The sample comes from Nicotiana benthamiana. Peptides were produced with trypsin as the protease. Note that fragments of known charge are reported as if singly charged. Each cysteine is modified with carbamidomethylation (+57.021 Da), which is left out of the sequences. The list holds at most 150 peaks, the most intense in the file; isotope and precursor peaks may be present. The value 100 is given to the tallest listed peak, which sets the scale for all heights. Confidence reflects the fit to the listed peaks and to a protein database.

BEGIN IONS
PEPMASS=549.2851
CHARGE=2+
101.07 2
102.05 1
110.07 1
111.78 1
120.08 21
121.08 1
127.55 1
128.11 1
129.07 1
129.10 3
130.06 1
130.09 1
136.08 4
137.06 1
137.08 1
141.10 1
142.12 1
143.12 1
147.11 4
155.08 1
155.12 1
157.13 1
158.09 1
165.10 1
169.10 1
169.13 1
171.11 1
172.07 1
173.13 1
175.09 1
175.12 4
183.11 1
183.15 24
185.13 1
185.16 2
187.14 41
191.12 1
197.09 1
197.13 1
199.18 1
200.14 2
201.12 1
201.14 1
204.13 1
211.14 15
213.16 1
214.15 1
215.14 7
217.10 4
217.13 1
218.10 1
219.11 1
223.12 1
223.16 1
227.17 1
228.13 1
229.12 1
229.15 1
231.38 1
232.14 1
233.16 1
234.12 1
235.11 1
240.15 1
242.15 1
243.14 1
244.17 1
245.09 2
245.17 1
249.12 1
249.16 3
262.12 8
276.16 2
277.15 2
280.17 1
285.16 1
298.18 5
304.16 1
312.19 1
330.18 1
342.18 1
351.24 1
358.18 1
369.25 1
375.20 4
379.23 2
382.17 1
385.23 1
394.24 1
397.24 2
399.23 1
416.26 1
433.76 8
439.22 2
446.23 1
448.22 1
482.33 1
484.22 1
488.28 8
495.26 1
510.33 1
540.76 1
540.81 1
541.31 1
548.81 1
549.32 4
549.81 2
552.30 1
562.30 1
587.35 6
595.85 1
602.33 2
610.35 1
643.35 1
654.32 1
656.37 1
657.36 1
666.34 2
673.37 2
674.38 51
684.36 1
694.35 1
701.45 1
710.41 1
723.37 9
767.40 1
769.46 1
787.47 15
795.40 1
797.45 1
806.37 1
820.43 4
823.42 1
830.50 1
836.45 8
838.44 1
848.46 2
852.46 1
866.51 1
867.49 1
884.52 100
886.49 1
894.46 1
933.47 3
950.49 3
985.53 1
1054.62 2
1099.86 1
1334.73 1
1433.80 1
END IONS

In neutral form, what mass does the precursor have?
The calculation (m/z − 1.00728) × 2 returns 1096.556 Da.

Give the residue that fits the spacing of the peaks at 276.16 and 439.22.
The difference is 163.06, which corresponds to tyrosine (Y), residue mass 163.06.

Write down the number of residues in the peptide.
It contains 9 residues.

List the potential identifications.
FNLGNLYEK
Assignment confidence: very high

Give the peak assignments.
- 147.11: y1 +K
- 276.16: y2 +E
- 439.22: y3 +Y
- 552.30: y4 +L
- 666.34: y5 +N
- 723.37: y6 +G
- 836.45: y7 +L
- 950.49: y8 +N
- 262.12: b2 +FN
- 375.20: b3 +L
- 129.10: y1-H2O
- 130.09: y1-NH3
- 933.47: y8-NH3
- 245.09: b2-NH3
- 358.18: b3-NH3
- 234.12: a2
- 102.05: immonium E
- 120.08: immonium F
- 136.08: immonium Y
- 121.08: immonium F 13C
- 137.08: immonium Y 13C